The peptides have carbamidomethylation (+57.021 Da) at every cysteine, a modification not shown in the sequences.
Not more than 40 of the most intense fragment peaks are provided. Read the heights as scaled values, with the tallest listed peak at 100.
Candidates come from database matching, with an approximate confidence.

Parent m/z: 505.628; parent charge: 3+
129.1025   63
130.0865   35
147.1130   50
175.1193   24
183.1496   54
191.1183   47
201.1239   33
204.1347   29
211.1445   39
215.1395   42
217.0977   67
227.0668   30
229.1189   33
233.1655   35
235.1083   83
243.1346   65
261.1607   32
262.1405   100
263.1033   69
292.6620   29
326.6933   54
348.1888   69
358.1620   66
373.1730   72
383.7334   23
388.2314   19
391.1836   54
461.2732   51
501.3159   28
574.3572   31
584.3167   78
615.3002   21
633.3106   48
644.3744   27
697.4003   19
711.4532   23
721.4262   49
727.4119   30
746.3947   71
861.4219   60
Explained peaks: {"y1+ +K": 147.11, "y2+ +G": 204.13, "y4+ +GS": 348.19, "y5+ +I": 461.27, "y6+ +L": 574.36, "y7+ +F": 721.43, "b5+": 584.32, "b5++": 292.66, "y1-H2O+": 129.10, "y1-NH3+": 130.09}
Candidates:
#1 RSKPDPLFLIGSGK, 99%
PTMs: none
Chemical formula: C69H115N19O19
Theoretical neutral mass: 1513.8617 Da
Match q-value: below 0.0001
Species: Fusobacterium nucleatum

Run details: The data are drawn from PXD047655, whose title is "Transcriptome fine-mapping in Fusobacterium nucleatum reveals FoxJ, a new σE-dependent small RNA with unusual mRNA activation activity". The origin of the sample is Fusobacterium nucleatum subsp. nucleatum ATCC 23726. Cleaved with trypsin. Acquisition: HCD on Orbitrap Fusion.